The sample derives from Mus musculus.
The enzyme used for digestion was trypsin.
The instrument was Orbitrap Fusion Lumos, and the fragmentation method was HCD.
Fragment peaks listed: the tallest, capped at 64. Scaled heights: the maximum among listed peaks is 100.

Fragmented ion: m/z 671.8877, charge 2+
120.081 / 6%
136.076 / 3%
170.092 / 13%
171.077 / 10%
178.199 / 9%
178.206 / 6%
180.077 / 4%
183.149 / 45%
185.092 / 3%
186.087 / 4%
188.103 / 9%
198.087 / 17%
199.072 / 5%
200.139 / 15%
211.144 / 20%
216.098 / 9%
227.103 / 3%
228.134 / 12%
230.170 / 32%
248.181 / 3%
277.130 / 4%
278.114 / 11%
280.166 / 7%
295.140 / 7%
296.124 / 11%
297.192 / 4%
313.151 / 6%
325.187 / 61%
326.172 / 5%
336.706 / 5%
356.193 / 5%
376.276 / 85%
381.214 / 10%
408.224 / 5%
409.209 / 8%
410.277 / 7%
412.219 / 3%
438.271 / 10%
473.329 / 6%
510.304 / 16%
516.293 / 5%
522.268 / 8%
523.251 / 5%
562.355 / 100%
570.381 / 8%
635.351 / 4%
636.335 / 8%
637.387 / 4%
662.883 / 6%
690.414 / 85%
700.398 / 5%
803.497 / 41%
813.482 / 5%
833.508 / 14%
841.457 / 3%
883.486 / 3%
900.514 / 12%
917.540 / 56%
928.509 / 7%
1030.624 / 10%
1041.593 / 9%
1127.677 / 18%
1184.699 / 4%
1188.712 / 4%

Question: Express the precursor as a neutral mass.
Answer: Evaluating 2 × (m/z − 1.00728) gives 1341.761 Da.

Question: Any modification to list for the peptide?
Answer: Yes, modified as follows: a TMT 6/10/11-plex tag on K9.

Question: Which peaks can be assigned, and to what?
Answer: y1 = 376.276 | y2 = 562.355 | y3 = 690.414 | y4 = 803.497 | y5 = 917.540 | y6 = 1030.624 | y7 = 1127.677 | b2 = 216.098 | b3 = 313.151 | y5-NH3 = 900.514 | b2-H2O = 198.087 | b2-NH3 = 199.072 | b3-H2O = 295.140 | b3-NH3 = 296.124 | b4-H2O = 408.224 | b4-NH3 = 409.209 | b5-H2O = 522.268 | b5-NH3 = 523.251 | b6-H2O = 635.351 | b6-NH3 = 636.335 | a2 = 188.103 | p-H2O^2+ = 662.883 | int PI-CO = 183.149 | int SP = 185.092 | int IN-CO = 200.139 | int PI = 211.144 | int IN = 228.134 | int PIN = 325.187 | int NIQ = 356.193 | int SPIN = 412.219 | int PINI = 438.271 | whole tag = 230.170

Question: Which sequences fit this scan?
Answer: QSPINIQWK[+229.1629] - high, 99%